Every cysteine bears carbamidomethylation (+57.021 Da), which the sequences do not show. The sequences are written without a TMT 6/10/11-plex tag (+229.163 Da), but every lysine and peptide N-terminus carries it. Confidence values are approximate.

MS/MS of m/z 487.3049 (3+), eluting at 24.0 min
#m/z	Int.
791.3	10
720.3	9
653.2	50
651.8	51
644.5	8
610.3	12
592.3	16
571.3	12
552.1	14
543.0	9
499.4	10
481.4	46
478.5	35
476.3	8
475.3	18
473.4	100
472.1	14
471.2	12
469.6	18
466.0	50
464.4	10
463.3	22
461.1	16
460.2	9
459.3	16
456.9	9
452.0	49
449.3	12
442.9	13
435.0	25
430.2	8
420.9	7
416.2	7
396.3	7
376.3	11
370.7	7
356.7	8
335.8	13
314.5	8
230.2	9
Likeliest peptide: RQLIQESK
ID confidence: 99%
Alternatives: none close
Modified residues: only the fixed ones; Formula: C58[13C]8H116N16[15N]2O18; Theoretical neutral mass: 1458.8924 Da; Precursor error: +0.3 ppm; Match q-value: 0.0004; Protein: Protein Red (IK, Q13123); Position in protein: 144-151; Measured neutral mass: 1458.893 Da
Peak assignments: y1 (376.3), y2 (463.3), y3 (592.3), y4 (720.3), b3^2+ (314.5), b4^2+ (370.7), b5^2+ (435.0), b6^2+ (499.4), b7^2+ (543.0), b3-17 (610.3), prec-18^3+ (481.4)

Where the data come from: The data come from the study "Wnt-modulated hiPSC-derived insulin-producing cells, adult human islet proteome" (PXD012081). The biological material was derived from Homo sapiens. Experimental condition: run type: fraction series; material: hiPSC-derived pancreatic endocrine cells and adult pancreatic islets (mixed in TMT pool); extract: basic pH reversed-phase peptide fraction. enzyme=trypsin. The peptide ions were fragmented by CID; the mass spectrometer was Orbitrap Fusion. Fragment m/z values are accurate only to about 0.5.